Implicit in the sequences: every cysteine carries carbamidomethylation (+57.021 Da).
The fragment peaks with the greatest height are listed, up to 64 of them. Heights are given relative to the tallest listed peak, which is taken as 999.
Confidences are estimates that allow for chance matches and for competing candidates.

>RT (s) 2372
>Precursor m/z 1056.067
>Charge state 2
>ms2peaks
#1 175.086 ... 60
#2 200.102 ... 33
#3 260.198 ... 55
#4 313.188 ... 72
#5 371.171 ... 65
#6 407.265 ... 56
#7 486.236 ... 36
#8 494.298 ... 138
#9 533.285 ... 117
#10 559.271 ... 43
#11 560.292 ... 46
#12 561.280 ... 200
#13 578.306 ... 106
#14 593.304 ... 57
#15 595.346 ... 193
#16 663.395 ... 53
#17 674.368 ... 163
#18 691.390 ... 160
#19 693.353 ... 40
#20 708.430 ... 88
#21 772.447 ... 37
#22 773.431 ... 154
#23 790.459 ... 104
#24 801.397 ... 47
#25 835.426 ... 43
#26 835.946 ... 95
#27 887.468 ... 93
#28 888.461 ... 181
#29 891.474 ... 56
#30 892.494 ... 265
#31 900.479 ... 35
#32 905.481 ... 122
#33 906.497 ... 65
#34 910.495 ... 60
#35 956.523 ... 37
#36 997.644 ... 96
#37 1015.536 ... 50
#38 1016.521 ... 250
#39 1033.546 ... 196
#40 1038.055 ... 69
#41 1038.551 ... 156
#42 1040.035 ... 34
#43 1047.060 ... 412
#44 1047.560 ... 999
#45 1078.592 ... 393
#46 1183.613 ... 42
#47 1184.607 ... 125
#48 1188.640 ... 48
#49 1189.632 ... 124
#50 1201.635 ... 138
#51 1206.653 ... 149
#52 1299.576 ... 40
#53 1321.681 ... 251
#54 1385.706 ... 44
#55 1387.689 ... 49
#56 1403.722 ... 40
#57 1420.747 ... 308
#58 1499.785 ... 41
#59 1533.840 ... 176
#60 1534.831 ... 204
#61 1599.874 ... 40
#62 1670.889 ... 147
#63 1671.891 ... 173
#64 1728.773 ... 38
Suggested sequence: QALQHLVDQPAW[Oxidation]ITSFLK
Conf.: favoured
Alternative assignments: none found
Ion assignments: 200.10: b2; 260.20: y2; 313.19: b3; 371.17: internal PAW[Oxidation]; 407.27: y3; 494.30: y4; 560.29: b5-H2O; 561.28: b5-NH3; 578.31: b5; 595.35: y5; 663.40: a6; 674.37: b6-NH3; 691.39: b6; 693.35: b12-H2O 2+; 708.43: y6; 772.45: b7-H2O; 773.43: b7-NH3; 790.46: b7; 835.95: y14 2+; 887.47: b8-H2O; 888.46: b8-NH3; 891.47: y15-NH3 2+; 892.49: y7-H2O; 905.48: b8; 910.50: y7; 956.52: y16 2+; 1015.54: b9-H2O; 1016.52: b9-NH3; 1033.55: b9; 1047.06: p-H2O 2+; 1047.56: p-NH3 2+; 1078.59: y9; 1183.61: b11-H2O; 1184.61: b11-NH3; 1188.64: y10-H2O; 1189.63: y10-NH3; 1201.64: b11; 1206.65: y10; 1321.68: y11; 1385.71: b12-H2O; 1403.72: b12; 1420.75: y12; 1533.84: y13; 1534.83: y13 isotope; 1670.89: y14; 1671.89: y14 isotope

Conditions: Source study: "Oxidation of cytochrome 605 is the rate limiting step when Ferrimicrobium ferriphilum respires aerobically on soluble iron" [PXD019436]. Sampled organism(s): Ferrimicrobium acidiphilum DSM 19497. Sample details: strain: DSM 19497; material: cells. The peptides result from digestion with trypsin. Instrument and fragmentation method: Orbitrap Fusion, HCD.